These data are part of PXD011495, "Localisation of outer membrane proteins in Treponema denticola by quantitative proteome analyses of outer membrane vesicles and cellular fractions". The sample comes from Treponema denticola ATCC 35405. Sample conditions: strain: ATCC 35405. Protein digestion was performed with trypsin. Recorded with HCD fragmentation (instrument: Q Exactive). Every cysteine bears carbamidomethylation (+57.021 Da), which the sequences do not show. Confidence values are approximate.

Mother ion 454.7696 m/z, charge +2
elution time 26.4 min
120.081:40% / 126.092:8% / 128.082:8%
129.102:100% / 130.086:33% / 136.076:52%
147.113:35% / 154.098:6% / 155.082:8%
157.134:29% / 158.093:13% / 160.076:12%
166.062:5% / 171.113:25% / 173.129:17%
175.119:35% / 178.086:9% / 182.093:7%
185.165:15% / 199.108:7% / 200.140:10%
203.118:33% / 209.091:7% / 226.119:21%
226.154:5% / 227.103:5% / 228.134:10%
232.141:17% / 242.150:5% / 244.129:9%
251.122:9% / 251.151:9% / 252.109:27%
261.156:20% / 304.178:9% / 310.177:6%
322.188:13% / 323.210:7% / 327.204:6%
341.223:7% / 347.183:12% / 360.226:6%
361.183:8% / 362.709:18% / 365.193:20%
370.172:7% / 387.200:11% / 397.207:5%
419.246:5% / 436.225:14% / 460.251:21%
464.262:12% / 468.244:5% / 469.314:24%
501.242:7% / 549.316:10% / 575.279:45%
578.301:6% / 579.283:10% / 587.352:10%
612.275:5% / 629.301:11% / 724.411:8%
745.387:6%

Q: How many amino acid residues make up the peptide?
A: 8 amino acid residues.

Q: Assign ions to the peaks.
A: {"y1": 147.113, "y2": 261.156, "y3": 360.226, "y5": 587.352, "y6": 724.411, "y6²⁺": 362.709, "b3": 322.188, "b5": 549.316, "y1-H2O": 129.102, "y1-NH3": 130.086, "y2-NH3": 244.129, "b3-H2O": 304.178, "a2": 157.134, "internal NLV": 327.204, "internal IHN": 365.193, "internal HNLV": 464.262}

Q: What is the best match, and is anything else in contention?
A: {"AIHNLVNK": "confident"}

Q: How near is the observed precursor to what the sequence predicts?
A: With a calculated m/z of 454.7693, the error comes to +0.8 ppm.

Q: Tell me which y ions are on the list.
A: y1, y2, y3, y5 and y6.

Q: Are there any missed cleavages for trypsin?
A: No, none.

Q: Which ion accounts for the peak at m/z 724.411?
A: At m/z 724.411 the ion is y6, which denotes the last 6 residues (HNLVNK), charge 1+.